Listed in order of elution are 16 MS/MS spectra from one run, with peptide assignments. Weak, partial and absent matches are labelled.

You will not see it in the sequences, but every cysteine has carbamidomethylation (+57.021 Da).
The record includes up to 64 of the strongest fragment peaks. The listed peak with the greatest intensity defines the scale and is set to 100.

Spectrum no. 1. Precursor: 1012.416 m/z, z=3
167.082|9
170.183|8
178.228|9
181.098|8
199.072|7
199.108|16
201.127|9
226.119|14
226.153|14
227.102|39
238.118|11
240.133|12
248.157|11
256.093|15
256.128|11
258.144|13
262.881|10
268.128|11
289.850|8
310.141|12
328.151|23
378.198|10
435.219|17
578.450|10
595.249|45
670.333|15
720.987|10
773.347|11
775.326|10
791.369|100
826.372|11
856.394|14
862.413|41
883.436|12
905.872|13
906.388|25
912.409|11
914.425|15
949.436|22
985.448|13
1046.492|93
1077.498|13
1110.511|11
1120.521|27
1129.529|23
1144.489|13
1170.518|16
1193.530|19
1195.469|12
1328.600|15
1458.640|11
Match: GSEPET(ph)PSEKVEGSNGAAT(ph)PSAPVCGSGSK as its M+1 isotope - 0.45; else GS(ph)EPETPSEKVEGSNGAAT(ph)PSAPVCGSGSK as its M+1 isotope - 0.10; else GSEPETPS(ph)EKVEGSNGAAT(ph)PSAPVCGSGSK as its M+1 isotope - 0.10; else GSEPETPSEKVEGS(ph)NGAAT(ph)PSAPVCGSGSK as its M+1 isotope - 0.05; else something unlisted - 0.30
Ion assignments for the leading candidate: 199.108 = int(EP-CO), 227.102 = int(EP), 238.118 = int(PSA-H2O), 240.133 = int(EK-H2O), 256.093 = b3-H2O, 256.128 = int(PSA), 258.144 = int(EK), 378.198 = y4, 435.219 = y5, 595.249 = y6, 791.369 = y8, 862.413 = y9, 949.436 = y10, 1046.492 = y11, 1129.529 = y12-H3PO4

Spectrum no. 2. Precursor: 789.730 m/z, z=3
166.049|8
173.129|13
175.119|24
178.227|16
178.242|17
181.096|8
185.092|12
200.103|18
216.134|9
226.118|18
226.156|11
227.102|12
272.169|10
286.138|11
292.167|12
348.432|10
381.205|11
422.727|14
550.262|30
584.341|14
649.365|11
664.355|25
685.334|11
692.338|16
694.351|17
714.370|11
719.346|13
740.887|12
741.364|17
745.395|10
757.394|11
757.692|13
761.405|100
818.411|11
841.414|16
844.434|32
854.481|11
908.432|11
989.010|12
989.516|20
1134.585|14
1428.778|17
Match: KYPDSHLPTLGSKT(ph)PPASPHR as its M+1 isotope - 0.80; else something unlisted - 0.20
Ion assignments: 175.119 = y1, 292.167 = b2, 381.205 = y7++, 422.727 = y8-H3PO4++, 550.262 = int(PDSHL), 584.341 = int(PTLGSK), 664.355 = y6, 692.338 = y19+++, 761.405 = y7, 841.414 = b7, 844.434 = y8-H3PO4, 989.010 = y19-H3PO4++, 989.516 = y19-H3PO4++ M+1, 1134.585 = b10-H2O

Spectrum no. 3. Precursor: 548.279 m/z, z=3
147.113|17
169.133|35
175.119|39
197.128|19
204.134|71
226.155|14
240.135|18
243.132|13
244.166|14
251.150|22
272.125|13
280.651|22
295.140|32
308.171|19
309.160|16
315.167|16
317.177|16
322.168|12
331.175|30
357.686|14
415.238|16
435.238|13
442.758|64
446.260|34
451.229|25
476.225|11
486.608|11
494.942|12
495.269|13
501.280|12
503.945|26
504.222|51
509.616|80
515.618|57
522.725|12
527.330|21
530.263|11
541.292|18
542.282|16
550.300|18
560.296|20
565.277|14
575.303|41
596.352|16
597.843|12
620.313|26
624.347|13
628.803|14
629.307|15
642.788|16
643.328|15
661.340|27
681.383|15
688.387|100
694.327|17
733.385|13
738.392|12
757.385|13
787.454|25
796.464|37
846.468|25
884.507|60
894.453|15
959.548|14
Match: S(ph)PQKHTPVLELEGK - 0.99
Calculated monoisotopic mass: 1641.8127 Da
Bonds covered: 7 of 13
From protein: Adenylyl cyclase-associated protein 2 (Cap2, Q9CYT6)
Taxon: Mus musculus
Specificity: one end was not made by the enzyme
Ion assignments: 147.113 = y1, 169.133 = int(PV-CO), 197.128 = int(PV), 204.134 = y2, 243.132 = int(LE), 280.651 = b5-H3PO4++, 295.140 = b3-H3PO4, 315.167 = y3-H2O, 331.175 = b6-H3PO4++, 442.758 = y8++, 446.260 = y4, 495.269 = int(QKHT), 515.618 = precursor-H3PO4+++, 550.300 = b10-H3PO4++, 560.296 = b5-H3PO4, 575.303 = y5, 661.340 = b6-H3PO4, 681.383 = int(PVLELE), 688.387 = y6, 787.454 = y7, 884.507 = y8

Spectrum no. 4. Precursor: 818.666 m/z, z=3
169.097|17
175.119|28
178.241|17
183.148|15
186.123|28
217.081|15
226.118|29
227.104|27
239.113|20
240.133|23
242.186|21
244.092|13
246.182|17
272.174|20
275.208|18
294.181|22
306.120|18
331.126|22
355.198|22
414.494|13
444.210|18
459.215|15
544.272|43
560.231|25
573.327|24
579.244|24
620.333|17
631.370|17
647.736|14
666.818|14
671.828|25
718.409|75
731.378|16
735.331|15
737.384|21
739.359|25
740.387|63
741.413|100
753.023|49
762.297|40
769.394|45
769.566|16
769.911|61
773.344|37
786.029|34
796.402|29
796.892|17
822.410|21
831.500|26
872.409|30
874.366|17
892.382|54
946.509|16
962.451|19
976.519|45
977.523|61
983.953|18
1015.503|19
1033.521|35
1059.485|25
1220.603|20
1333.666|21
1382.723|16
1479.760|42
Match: DSGKGDSDFN(deam)DS(ph)DSDISGDALKK - 0.70; else DSGKGDSDFNDS(ph)DSDISGDALKK as its M+1 isotope - 0.10; else DSGKGDSDFNDSDS(ph)DISGDALKK as its M+1 isotope - 0.10
From protein: Protocadherin-8 (Pcdh8, Q7TSK3)
Taxon: Mus musculus
Ion assignments for the leading candidate: 275.208 = y2, 560.231 = b6, 631.370 = y6, 666.818 = y13-H3PO4++, 718.409 = y7, 762.297 = b8, 831.500 = y8, 946.509 = y9

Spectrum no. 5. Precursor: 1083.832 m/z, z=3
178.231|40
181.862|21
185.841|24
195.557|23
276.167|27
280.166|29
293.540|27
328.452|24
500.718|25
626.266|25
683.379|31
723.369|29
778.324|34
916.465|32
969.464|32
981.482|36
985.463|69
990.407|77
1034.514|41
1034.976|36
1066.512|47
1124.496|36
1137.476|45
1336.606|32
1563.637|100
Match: AKPLS(ph)PEAQPKEEAKPEAEFPDEDEETR as its M+2 isotope - 0.55; else something unlisted - 0.45
Ion assignments: 276.167 = y2, 280.166 = b3-NH3, 683.379 = int(PKEEAK), 778.324 = y6, 990.407 = y8, 1137.476 = y9, 1563.637 = y13

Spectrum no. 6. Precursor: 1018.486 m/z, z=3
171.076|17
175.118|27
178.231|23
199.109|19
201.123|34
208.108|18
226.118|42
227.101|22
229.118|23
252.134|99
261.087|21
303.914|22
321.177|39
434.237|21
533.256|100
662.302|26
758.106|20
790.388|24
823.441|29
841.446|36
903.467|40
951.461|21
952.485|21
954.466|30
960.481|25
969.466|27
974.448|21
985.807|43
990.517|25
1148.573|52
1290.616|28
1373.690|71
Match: T(ph)PALS(ph)PQRPLTTQQPQSGTLKEPDSSK as its M+1 isotope - 0.45; else TPALS(ph)PQRPLTT(ph)QQPQSGTLKEPDSSK as its M+1 isotope - 0.15; else TPALS(ph)PQRPLT(ph)TQQPQSGTLKEPDSSK as its M+1 isotope - 0.15; else T(ph)PALSPQRPLTT(ph)QQPQSGTLKEPDSSK as its M+1 isotope - 0.05; else something unlisted - 0.20
From protein: Synapsin-2 (Syn2, Q64332)
Taxon: Mus musculus
Ion assignments for the leading candidate: 199.109 = int(EP-CO), 226.118 = int(PQ), 227.101 = int(EP), 252.134 = b3-H3PO4, 321.177 = y3, 533.256 = y5, 662.302 = y6, 790.388 = y7, 903.467 = y8, 1148.573 = y11, 1373.690 = y13

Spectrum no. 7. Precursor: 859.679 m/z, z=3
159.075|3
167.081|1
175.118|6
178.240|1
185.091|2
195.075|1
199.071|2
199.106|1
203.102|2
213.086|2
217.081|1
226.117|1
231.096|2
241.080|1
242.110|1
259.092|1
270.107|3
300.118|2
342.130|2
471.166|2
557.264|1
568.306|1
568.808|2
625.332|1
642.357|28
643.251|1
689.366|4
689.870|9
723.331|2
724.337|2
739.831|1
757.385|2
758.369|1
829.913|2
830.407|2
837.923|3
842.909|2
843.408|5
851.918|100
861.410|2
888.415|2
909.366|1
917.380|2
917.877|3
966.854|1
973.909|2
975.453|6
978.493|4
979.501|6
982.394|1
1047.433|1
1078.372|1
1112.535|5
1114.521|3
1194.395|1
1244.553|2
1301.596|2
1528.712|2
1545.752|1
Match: ASETEENGSDS(ph)FMHSMDPQLER - 0.30; else ASETEENGS(ph)DSFMHSMDPQLER - 0.30; else ASET(ph)EENGSDSFMHSMDPQLER - 0.20; else AS(ph)ETEENGSDSFMHSMDPQLER - 0.05
From protein: Dynamin-1 (Dnm1, P39053)
Taxon: Mus musculus
Ion assignments for the leading candidate: 159.075 = b2, 175.118 = y1, 270.107 = b3-H2O, 471.166 = int(HSMD), 625.332 = y5-NH3, 642.357 = y5, 757.385 = y6, 888.415 = y7, 975.453 = y8, 1112.535 = y9

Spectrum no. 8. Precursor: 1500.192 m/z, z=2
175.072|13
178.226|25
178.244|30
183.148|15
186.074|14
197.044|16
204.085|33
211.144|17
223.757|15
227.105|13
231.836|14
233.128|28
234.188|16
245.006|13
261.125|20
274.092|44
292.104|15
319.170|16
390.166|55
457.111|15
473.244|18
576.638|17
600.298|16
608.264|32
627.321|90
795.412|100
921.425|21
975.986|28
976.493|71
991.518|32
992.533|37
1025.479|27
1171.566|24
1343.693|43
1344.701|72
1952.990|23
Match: EGYPLPYEPPATDGS(ph)PGPTPVPAPGPGSGR as its M+2 isotope - 0.50; else EGYPLPYEPPAT(ph)DGSPGPTPVPAPGPGSGR as its M+2 isotope - 0.05; else something unlisted - 0.45
Ion assignments for the leading candidate: 319.170 = y3, 390.166 = int(PYE), 473.244 = y5, 600.298 = int(PLPYE), 627.321 = y7, 795.412 = y9, 975.986 = y22-H3PO4++, 976.493 = y22-H3PO4++ M+1, 991.518 = y11, 1343.693 = y15, 1344.701 = y15 M+1

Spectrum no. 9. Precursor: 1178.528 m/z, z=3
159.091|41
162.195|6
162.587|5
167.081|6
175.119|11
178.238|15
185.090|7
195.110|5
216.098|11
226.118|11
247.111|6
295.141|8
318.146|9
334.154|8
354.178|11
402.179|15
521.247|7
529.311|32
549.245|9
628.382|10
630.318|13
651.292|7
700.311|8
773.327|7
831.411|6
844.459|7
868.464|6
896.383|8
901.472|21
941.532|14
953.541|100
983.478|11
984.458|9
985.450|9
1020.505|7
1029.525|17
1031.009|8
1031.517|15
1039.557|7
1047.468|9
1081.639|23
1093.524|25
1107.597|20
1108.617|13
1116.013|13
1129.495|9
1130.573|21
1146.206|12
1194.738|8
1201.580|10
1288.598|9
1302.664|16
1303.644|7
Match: SGAWFFGSGPQQPS(ph)QDGTLSDTATGAGSEVPREK as its M+1 isotope - 0.30; else SGAWFFGSGPQQPSQDGTLS(ph)DTATGAGSEVPREK as its M+1 isotope - 0.25; else SGAWFFGS(ph)GPQQPSQDGTLSDTATGAGSEVPREK as its M+1 isotope - 0.15; else SGAWFFGSGPQQPSQDGT(ph)LSDTATGAGSEVPREK as its M+1 isotope - 0.15
From protein: Regulating synaptic membrane exocytosis protein 1 (Rims1, Q99NE5)
Taxon: Mus musculus
Ion assignments for the leading candidate: 159.091 = immonium W, 216.098 = b3, 354.178 = int(PQQ), 402.179 = b4, 521.247 = a5, 529.311 = y4, 549.245 = b5, 628.382 = y5, 844.459 = y7, 901.472 = y8, 1029.525 = y10, 1130.573 = y11, 1302.664 = y13

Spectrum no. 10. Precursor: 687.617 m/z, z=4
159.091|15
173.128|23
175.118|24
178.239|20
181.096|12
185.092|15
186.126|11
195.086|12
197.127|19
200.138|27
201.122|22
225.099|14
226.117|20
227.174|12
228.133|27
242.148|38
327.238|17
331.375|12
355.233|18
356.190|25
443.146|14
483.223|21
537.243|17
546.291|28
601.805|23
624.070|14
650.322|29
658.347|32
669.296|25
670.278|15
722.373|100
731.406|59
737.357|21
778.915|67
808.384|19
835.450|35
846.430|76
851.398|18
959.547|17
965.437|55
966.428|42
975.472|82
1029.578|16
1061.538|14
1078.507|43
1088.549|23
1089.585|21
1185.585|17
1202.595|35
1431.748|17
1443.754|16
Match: GHLDNISNNLLIGAINIEN(deam)GKANSVR - 0.99
Calculated monoisotopic mass: 2746.4362 Da
Bonds covered: 17 of 25
From protein: Aconitate hydratase, mitochondrial (Aco2, Q99KI0)
Taxon: Mus musculus
Ion assignments: 173.128 = int(IS-CO), 175.118 = y1, 195.086 = b2, 200.138 = int(KA), 201.122 = int(IS), 227.174 = int(LL), 228.133 = int(NI), 242.148 = int(IGA), 355.233 = int(LIGA), 356.190 = int(GAIN), 483.223 = b9++, 537.243 = b5, 546.291 = y5, 601.805 = y11++, 650.322 = b6, 658.347 = y12++, 722.373 = y14++, 731.406 = y7, 737.357 = b7, 778.915 = y15++, 835.450 = y16++, 846.430 = y8, 851.398 = b8, 965.437 = b9, 975.472 = y9, 1078.507 = b10, 1088.549 = y10, 1185.585 = y11-NH3, 1202.595 = y11, 1443.754 = y14

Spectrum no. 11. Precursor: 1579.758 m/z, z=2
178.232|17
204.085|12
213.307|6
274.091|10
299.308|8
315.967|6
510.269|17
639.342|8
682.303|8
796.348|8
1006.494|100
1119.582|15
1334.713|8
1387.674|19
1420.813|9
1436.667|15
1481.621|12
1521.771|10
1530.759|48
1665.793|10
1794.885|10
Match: SKAPGS(ph)PVSSLSADQASSSTLLPLNSGEFSR as its M+1 isotope - 0.30; else something unlisted - 0.70
Ion assignments: 510.269 = b6-H3PO4, 682.303 = y6, 796.348 = y7, 1006.494 = y9, 1119.582 = y10, 1387.674 = y27++

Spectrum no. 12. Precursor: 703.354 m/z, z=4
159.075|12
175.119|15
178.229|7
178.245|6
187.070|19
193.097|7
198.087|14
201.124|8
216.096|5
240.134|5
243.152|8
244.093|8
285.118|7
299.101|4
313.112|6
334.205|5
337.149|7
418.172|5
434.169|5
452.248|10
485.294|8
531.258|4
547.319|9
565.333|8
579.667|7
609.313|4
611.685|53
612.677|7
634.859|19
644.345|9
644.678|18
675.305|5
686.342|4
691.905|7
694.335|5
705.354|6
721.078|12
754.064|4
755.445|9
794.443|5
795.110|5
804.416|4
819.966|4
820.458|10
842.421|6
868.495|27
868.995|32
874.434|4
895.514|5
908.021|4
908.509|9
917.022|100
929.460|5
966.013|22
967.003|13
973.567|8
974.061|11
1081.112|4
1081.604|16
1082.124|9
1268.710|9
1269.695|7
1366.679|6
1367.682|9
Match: ADGSGYGSALPPEKLPYLVELS(ph)PGRR as its M+1 isotope - 0.80; else something unlisted - 0.20
Ion assignments: 159.075 = a2, 175.119 = y1, 187.070 = b2, 216.096 = a3, 243.152 = y4++, 244.093 = b3, 313.112 = b4-H2O, 334.205 = y6-H3PO4++, 452.248 = int(PPEK), 485.294 = y4, 565.333 = int(PPEKL), 634.859 = y11-H3PO4++, 644.345 = y16+++, 644.678 = y16+++ M+1, 755.445 = y13-H3PO4++, 819.966 = y14-H3PO4++, 868.495 = y15-H3PO4++, 868.995 = y15-H3PO4++ M+1, 895.514 = y8-H3PO4, 917.022 = y16-H3PO4++, 966.013 = y16++, 973.567 = y17-H3PO4++, 974.061 = y17-H3PO4++ M+1, 1081.112 = y20-H3PO4++, 1268.710 = y11-H3PO4, 1366.679 = y11, 1367.682 = y11 M+1

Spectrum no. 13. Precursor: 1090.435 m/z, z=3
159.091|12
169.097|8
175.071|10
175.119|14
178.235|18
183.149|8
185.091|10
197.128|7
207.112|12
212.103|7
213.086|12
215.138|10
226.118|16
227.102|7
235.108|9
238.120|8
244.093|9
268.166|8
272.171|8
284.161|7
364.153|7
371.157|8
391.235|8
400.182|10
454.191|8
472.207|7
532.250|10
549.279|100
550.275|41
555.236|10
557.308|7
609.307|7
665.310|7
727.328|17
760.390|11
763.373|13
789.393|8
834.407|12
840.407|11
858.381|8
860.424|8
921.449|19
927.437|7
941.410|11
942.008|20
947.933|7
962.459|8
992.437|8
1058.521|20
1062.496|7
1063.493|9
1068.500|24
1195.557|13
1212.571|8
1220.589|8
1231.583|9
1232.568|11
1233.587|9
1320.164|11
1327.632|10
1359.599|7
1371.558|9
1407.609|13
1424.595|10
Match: S(ph)AVHY(ph)DEDSGSEEETLQYFSAVDPNYR as its M+1 isotope - 0.15; else S(ph)AVHYDEDSGSEEET(ph)LQYFSAVDPNYR as its M+1 isotope - 0.15; else S(ph)AVHYDEDSGS(ph)EEETLQYFSAVDPNYR as its M+1 isotope - 0.10; else S(ph)AVHYDEDS(ph)GSEEETLQYFSAVDPNYR as its M+1 isotope - 0.10; else something unlisted - 0.50
Ion assignments for the leading candidate: 175.119 = y1, 532.250 = y4-NH3, 549.279 = y4, 763.373 = y6, 834.407 = y7, 921.449 = y8, 1068.500 = y9, 1231.583 = y10

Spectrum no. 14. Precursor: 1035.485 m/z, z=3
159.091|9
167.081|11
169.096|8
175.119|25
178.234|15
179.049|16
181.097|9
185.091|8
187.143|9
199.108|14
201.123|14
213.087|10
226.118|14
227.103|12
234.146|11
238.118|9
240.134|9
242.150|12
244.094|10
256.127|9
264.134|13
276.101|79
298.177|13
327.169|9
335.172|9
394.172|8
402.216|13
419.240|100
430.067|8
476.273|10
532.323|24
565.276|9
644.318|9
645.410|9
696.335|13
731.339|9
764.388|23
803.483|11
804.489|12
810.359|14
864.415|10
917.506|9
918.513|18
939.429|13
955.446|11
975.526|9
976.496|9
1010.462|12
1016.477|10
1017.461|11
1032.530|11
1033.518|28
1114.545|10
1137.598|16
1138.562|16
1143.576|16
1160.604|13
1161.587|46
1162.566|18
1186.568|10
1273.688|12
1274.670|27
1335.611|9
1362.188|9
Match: PGPT(ph)QTLSPNGENNNDIIQDN(deam)GTIIPFR as its M+1 isotope - 0.60; else PGPT(ph)QTLSPN(deam)GENNNDIIQDNGTIIPFR as its M+1 isotope - 0.15; else something unlisted - 0.25
Ion assignments for the leading candidate: 175.119 = y1, 298.177 = int(LSP), 335.172 = b4-H3PO4, 402.216 = y3-NH3, 419.240 = y3, 532.323 = y4, 645.410 = y5, 764.388 = b8-H3PO4, 803.483 = y7, 804.489 = y7 M+1, 918.513 = y8, 1032.530 = b11-H3PO4, 1033.518 = y9, 1143.576 = y10-H2O, 1161.587 = y10, 1274.670 = y11

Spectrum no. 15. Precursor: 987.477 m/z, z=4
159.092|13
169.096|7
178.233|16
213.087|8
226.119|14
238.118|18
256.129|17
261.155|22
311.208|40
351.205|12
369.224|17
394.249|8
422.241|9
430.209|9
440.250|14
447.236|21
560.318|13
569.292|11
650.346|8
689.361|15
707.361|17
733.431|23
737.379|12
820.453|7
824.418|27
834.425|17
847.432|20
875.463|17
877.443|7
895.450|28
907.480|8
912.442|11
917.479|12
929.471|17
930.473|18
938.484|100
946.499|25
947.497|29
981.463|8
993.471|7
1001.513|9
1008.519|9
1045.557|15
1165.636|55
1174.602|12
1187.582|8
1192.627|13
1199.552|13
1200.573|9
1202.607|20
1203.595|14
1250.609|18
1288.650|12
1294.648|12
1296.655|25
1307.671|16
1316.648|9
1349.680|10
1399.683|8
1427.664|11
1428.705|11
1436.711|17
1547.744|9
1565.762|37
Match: GIDPPQVLSPDMVPPSERGT(ph)PIPDSSSTLASGEFTGVK as its M+1 isotope - 0.35; else GIDPPQVLSPDMVPPS(ph)ERGTPIPDSSSTLASGEFTGVK as its M+1 isotope - 0.15; else GIDPPQVLSPDMVPPSERGTPIPDSS(ph)STLASGEFTGVK as its M+1 isotope - 0.15; else GIDPPQVLSPDMVPPSERGTPIPDS(ph)SSTLASGEFTGVK as its M+1 isotope - 0.10; else something unlisted - 0.25
Ion assignments for the leading candidate: 422.241 = int(PPQV), 689.361 = b7-H2O, 707.361 = b7, 737.379 = y7, 820.453 = b8, 824.418 = y8, 877.443 = y9-H2O, 895.450 = y9, 907.480 = b9, 938.484 = y19-H3PO4++, 981.463 = y28+++, 1008.519 = y10, 1250.609 = b12, 1349.680 = b13, 1428.705 = b14-H2O, 1565.762 = y16-NH3

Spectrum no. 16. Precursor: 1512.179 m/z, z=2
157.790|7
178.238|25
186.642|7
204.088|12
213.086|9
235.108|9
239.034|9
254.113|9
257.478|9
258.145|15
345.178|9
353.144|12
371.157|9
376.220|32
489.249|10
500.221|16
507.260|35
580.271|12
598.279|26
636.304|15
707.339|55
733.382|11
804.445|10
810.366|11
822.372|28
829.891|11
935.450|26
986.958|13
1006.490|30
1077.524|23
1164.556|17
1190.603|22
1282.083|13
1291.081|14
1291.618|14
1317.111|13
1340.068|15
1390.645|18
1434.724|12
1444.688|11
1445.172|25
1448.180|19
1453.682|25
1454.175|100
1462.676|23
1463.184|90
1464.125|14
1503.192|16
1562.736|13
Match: KSEPSS(ph)PDHGSSAIEQDLAALDAEMTQK as its M+1 isotope - 0.75; else KSEPS(ph)SPDHGSSAIEQDLAALDAEMTQK as its M+1 isotope - 0.15
Ion assignments for the leading candidate: 213.086 = int(PD), 258.145 = y2-NH3, 345.178 = b3, 376.220 = y3, 489.249 = y4-H2O, 507.260 = y4, 598.279 = b6-H3PO4, 636.304 = y5, 707.339 = y6, 810.366 = b8-H3PO4, 822.372 = y7, 935.450 = y8, 1006.490 = y9, 1077.524 = y10, 1190.603 = y11, 1462.676 = precursor-H3PO4++, 1463.184 = precursor-H3PO4++ M+1, 1562.736 = y14

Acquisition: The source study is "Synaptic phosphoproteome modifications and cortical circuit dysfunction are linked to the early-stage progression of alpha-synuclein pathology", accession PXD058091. Taxon: Mus musculus. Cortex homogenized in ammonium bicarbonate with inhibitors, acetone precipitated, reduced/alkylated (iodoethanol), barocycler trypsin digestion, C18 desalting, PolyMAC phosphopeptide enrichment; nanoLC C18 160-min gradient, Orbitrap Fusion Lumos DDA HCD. Conditions of this sample: strain: C57; material: sensorimotor cortex homogenate; treatment: alpha-synuclein preformed fibrils; time: 3 months post-injection; extract: phosphopeptide enrichment (PolyMAC). The digest was prepared with trypsin. Instrument used: Orbitrap Fusion Lumos. Fragmentation used: HCD.